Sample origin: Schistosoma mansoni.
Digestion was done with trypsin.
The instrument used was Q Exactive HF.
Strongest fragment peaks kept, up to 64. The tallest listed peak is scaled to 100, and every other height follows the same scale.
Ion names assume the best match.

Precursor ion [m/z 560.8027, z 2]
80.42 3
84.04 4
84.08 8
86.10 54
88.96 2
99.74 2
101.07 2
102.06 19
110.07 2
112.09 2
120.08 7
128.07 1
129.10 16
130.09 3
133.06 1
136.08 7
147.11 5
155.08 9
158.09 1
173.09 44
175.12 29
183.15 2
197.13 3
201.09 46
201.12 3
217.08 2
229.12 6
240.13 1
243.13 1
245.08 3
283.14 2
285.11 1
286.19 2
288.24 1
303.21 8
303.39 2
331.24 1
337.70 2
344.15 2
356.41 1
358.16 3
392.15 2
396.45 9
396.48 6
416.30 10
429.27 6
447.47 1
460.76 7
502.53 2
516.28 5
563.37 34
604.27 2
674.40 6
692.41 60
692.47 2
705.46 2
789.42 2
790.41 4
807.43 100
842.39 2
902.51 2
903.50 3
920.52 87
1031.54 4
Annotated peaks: 175.12 [y1 +R], 303.21 [y2 +K], 416.30 [y3 +L], 563.37 [y4 +F], 692.41 [y5 +E], 807.43 [y6 +D], 920.52 [y7 +L], 460.76 [y7++], 201.09 [b2 +AE], 158.09 [y1-NH3], 286.19 [y2-NH3], 674.40 [y5-H2O], 337.70 [y5-H2O++], 789.42 [y6-H2O], 790.41 [y6-NH3], 902.51 [y7-H2O], 1031.54 [y8-H2O], 516.28 [y8-H2O++], 173.09 [a2], 201.12 [int. LD-CO], 217.08 [int. DE-CO], 229.12 [int. LD], 243.13 [int. EL], 245.08 [int. DE], 358.16 [int. ELD], 392.15 [int. DEF], 84.04 [imm(E-H2O)], 84.08 [imm(K-NH3)], 86.10 [imm(L/I)], 102.06 [imm(E)], 112.09 [imm(R-NH3)], 120.08 [imm(F)]
Ranking:
  AELDEFLKR (confidence 0.99)
Mods: none
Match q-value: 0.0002
Protein match: 40S ribosomal protein S3 (C4Q4Q6)
Residues: 21-29
Neutral mass: 1119.591 Da
Stretches of unproven order: A1-E2